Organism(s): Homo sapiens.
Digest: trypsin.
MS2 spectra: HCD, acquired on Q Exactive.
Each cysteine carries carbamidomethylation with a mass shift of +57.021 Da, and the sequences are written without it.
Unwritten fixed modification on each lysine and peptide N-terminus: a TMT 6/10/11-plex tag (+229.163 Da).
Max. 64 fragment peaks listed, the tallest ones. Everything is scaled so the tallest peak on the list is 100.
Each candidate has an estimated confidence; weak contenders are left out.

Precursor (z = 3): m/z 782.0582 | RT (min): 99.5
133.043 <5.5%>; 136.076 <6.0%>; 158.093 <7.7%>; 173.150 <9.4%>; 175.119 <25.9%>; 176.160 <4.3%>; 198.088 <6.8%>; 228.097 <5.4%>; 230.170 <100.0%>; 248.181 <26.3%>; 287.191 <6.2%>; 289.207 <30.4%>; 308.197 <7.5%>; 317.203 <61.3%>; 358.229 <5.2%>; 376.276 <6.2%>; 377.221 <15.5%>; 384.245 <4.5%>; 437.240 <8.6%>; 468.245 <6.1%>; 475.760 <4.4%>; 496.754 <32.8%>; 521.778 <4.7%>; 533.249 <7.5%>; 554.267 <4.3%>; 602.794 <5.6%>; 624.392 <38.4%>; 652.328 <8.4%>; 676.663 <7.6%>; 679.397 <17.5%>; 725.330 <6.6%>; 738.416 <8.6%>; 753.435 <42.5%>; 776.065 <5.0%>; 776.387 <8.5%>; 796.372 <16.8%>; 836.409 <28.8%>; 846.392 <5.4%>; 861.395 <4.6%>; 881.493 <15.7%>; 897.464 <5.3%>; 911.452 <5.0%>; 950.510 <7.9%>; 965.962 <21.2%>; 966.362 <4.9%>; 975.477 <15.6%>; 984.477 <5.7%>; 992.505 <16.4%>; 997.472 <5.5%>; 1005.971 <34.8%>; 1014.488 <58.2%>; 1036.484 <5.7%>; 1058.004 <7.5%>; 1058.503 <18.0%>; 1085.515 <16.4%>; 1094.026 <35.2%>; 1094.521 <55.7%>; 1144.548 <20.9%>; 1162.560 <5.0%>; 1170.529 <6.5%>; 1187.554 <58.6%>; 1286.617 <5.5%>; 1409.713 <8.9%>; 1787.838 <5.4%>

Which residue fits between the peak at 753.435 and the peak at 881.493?
Observed 128.058, residue mass 128.059, matched to glutamine (Q).

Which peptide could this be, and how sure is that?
{"SPPLEQCVPDRGQQYQGR": "very high"}

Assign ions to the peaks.
immonium C(cam) at 133.043; immonium Y at 136.076; y1-NH3 at 158.093; y1 at 175.119; whole tag at 230.170; a1 at 289.207; int(PPL) at 308.197; b1 at 317.203; int(PPLE) at 437.240; int(PLEQ) at 468.245; y8++ at 496.754; y9++ at 554.267; y10++ at 602.794; b4 at 624.392; y11++ at 652.328; y17+++ at 676.663; int(PPLEQC) at 725.330; b5 at 753.435; precursor-NH3+++ at 776.387; y13++ at 796.372; b6 at 881.493; b14++ at 911.452; y16++ at 965.962; y8-NH3 at 975.477; b15-NH3++ at 984.477; y8 at 992.505; y17-NH3++ at 1005.971; y17++ at 1014.488; y10-NH3 at 1187.554; y11-NH3 at 1286.617